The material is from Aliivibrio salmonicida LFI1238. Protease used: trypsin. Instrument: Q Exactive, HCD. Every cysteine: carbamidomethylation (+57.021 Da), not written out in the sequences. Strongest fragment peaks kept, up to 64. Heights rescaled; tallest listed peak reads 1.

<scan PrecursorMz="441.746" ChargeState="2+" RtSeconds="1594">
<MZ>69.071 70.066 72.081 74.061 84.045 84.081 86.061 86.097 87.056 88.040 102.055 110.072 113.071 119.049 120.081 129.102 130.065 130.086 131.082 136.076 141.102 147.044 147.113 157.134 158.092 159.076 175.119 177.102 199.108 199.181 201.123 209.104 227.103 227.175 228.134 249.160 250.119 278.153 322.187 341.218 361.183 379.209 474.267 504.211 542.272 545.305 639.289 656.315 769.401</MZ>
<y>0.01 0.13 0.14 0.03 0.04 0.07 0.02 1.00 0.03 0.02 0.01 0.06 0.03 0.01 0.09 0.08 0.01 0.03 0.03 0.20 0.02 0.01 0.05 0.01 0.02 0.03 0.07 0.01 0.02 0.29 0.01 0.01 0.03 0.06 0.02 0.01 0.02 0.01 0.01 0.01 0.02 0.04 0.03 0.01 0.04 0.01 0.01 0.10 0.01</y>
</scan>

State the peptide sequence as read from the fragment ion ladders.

Neutral mass 881.477 Da (precursor m/z 441.746, 2+).

We read the y series from the C-terminus, starting from water plus a proton (19.018):
y1 175.119: +156.101 = R
y2 322.187: +147.068 = F
y3 379.209: +57.022 = G
y4 542.272: +163.063 = Y
y5 656.315: +114.043 = N
y6 769.401: +113.086 = L/I
Delta mass, final y ion to intact peptide (MH+): 113.08 = L/I

b series | from N-terminus | start H+ (1.007):
b2 227.175: +226.168 = a mass that would fit L/I + L/I
b3 341.218: +114.043 = N

Peptide matched to the spectrum: LLNYGFR, computed mass 881.476 Da. Telling L from I takes more than these masses.

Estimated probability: 99%
Peak identities:
- immonium L/I, 86.10
- a2, 199.18
- immonium Y, 136.08
- y5, 656.32
- immonium F, 120.08
- y1, 175.12
- b2, 227.18
- y3, 379.21
- y4, 542.27
- immonium N, 87.06
- y1-NH3, 158.09
- int(LN), 228.13
- y5-NH3, 639.29
- y6, 769.40
- y2, 322.19
- b3, 341.22